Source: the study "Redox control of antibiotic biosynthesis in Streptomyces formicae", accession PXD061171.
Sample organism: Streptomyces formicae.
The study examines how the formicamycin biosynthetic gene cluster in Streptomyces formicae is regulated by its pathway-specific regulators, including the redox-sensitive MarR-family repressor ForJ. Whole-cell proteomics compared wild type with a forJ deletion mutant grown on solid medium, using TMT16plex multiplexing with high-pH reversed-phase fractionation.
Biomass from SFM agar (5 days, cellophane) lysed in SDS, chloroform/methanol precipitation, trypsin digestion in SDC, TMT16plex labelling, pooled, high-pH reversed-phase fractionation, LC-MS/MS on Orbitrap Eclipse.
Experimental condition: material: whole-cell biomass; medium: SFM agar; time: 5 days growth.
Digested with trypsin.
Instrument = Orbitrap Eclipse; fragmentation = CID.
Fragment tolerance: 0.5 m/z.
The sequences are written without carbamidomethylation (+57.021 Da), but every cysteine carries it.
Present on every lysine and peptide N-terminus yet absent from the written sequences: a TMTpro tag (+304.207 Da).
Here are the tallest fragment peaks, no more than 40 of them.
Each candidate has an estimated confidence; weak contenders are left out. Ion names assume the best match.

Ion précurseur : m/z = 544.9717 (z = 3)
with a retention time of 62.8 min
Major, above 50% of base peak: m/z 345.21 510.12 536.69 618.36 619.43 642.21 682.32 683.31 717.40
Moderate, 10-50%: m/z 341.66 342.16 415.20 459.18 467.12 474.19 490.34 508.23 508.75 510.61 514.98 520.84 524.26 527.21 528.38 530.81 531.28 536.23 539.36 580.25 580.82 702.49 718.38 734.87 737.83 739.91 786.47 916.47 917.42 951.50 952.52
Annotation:
345.21 → y3+ +AVR
474.19 → y4+ +E
682.32 → y6+ +HA
341.66 → y6++
415.20 → y7++ +F
916.47 → y8+ +S
459.18 → y8++
508.23 → y9++ +V
618.36 → b3+ +EAI
717.40 → b4+ +V
951.50 → b6+ +SF
580.25 → b8++ +HA
786.47 → b5-H2O+
467.12 → b6-H2O++
619.43 → b3+ isotope
718.38 → b4+ isotope
Match: EAIVSFHAEAVR 99%
Modifications: only the fixed ones
Chemical formula: C67[13C]7H118N18[15N]2O21
Monoisotopic mass: 1631.8956 Da
Explained intensity: 42%
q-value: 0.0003
From protein: Malonyl CoA-acyl carrier protein transacylase (KY5_7338, A0A291QLG2)
Location: 3603-3614
Species: Streptomyces formicae
Precursor neutral mass: 1631.893 Da